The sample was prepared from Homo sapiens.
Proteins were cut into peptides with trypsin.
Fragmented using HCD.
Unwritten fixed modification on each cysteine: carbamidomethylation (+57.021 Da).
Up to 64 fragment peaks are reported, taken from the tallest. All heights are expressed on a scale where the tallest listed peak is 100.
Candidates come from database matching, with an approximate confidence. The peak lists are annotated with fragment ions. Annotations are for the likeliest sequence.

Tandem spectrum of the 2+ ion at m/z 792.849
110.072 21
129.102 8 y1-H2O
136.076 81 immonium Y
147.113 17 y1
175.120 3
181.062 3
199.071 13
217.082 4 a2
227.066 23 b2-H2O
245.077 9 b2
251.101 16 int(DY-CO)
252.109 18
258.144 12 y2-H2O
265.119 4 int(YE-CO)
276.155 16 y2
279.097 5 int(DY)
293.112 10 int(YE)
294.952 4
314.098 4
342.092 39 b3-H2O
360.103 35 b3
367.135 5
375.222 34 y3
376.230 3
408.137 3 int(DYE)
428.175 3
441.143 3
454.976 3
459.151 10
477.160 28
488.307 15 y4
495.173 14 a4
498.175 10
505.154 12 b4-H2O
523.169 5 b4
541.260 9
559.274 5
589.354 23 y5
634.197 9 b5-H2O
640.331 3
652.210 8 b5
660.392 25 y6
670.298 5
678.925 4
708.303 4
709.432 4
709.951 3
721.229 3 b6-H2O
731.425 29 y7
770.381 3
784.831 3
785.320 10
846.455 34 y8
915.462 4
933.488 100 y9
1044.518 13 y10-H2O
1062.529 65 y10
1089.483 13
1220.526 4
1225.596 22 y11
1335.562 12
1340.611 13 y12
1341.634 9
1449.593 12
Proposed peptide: EDDYESDAATIVQ(deam)K [99%]
Modifications: deamidation on Q13 | Calculated monoisotopic mass: 1583.6839 Da | Matched intensity: 75% | Cleavages seen: 12 of 13 | From protein: E3 ubiquitin-protein ligase UBR4 (UBR4, Q5T4S7) | Organism: Homo sapiens | Observed mass: 1583.683 Da | Order taken from the database: E1-D2